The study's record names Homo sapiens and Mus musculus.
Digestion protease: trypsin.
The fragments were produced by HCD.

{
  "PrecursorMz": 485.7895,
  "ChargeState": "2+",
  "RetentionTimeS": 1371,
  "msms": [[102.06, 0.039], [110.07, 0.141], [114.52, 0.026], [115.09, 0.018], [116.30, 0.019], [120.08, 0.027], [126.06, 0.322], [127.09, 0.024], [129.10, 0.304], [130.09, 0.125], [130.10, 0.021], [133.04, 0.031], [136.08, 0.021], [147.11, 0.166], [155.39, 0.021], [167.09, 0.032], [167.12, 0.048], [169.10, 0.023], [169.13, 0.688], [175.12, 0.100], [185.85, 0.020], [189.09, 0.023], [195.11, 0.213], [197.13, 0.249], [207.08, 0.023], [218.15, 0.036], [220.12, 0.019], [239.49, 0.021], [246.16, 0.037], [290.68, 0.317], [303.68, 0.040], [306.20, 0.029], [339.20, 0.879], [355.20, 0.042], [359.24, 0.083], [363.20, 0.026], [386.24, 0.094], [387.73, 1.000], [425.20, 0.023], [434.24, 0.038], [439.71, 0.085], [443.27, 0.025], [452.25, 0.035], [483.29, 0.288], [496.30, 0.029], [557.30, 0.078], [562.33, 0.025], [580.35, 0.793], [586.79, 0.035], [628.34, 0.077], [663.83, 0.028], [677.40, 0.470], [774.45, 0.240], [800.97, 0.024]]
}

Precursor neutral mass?
Result 969.564 Da; calc: (m/z − 1.00728) × 2.

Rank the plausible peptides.
  PVPPPPPAAK (prob. 99%)

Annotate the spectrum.
y1-H2O 129.10
y1-NH3 130.09
y1 147.11
int(PP-CO) 167.12
int(PA) 169.10
a2 169.13
int(PP) 195.11
b2 197.13
y2 218.15
y6^2+ 290.68
y7^2+ 339.20
int(PPPA) 363.20
y4 386.24
y8^2+ 387.73
int(PPPAA) 434.24
y5 483.29
y6 580.35
y7 677.40
y8 774.45

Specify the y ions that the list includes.
y1, y2, y4, y5, y6, y7 and y8.

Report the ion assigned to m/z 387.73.
mz=387.73; ion=y8^2+; description=the last 8 residues (PPPPPAAK), charge 2+

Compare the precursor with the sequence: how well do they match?
Theoretical m/z = 485.7897, thus error = -0.3 ppm.